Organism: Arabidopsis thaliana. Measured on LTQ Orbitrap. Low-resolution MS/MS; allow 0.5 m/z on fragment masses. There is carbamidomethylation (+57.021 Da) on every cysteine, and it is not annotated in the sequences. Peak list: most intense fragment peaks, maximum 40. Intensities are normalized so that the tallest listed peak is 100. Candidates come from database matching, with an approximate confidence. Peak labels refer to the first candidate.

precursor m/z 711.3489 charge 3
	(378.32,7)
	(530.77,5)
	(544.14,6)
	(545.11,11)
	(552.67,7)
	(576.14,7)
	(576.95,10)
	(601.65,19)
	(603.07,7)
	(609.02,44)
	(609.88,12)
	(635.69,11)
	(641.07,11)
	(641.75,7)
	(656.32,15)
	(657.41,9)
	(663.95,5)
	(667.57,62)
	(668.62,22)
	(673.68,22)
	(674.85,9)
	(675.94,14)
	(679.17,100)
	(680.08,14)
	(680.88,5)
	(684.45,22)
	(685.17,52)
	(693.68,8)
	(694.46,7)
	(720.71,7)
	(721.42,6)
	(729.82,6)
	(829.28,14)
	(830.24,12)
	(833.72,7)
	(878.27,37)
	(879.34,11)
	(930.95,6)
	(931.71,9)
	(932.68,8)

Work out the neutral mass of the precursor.
Take the m/z, subtract 1.00728, multiply what remains by 3, and you get 2131.025 Da.

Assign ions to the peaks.
667.57 = y6, 931.71 = y8, 729.82 = y12++, 878.27 = y15++, 378.32 = b3, 545.11 = b9++, 833.72 = y8-H3PO4, 720.71 = y12-H2O++, 609.02 = y16-H3PO4+++, 641.07 = b11-H2O++, 684.45 = b12-H3PO4++, 930.95 = b17-H3PO4++, 679.17 = p-H3PO4+++, 668.62 = y6 isotope

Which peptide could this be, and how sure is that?
LPS[Phospho]PSIEQRLPS[Phospho]PPVAQR
How sure: 0.98

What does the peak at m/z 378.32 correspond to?
The ion b3 gives the peak at m/z 378.32; it corresponds to the first 3 residues (LPS), charge 1+.

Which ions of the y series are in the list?
y6, y8, y12 and y15.

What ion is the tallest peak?
You are looking at p-H3PO4+++ at m/z 679.17, which corresponds to the whole peptide after loss of phosphoric acid.

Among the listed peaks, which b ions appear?
b3 and b9.